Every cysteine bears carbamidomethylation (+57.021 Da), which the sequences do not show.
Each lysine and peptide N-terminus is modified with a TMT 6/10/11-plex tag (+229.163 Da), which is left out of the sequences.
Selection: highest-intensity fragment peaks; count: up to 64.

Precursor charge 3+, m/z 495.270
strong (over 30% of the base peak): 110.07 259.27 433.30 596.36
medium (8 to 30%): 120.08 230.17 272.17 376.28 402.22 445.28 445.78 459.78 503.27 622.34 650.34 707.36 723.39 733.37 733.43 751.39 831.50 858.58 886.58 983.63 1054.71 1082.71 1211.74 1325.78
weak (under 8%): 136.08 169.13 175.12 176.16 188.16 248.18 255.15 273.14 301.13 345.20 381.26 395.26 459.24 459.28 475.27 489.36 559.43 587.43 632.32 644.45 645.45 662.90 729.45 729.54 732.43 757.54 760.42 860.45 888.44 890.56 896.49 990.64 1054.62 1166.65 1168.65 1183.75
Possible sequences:
- GN(deam)TFTHYGK - 98%
PTMs: deamidation on N2
Intensity explained: 47%
Bonds covered: 7 of 8
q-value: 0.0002
Precursor neutral mass: 1482.788 Da
Residues whose order the peaks leave open: G1-N2
Peak annotations:
m/z 110.07: immonium H
m/z 120.08: immonium F
m/z 136.08: immonium Y
m/z 230.17: tag ion
m/z 376.28: y1
m/z 402.22: b2
m/z 433.30: y2
m/z 475.27: a3
m/z 503.27: b3
m/z 596.36: y3
m/z 622.34: a4
m/z 632.32: b4-H2O
m/z 650.34: b4
m/z 723.39: a5
m/z 733.37: b5-H2O
m/z 733.43: y4
m/z 751.39: b5
m/z 860.45: a6
m/z 888.44: b6

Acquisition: The sample is from Bacillus subtilis PY79. Conditions of this sample: strain: PY79; material: mature spores; extract: high pH reversed-phase peptide fraction; fraction: 4. enzyme=trypsin. Instrument: Orbitrap Fusion.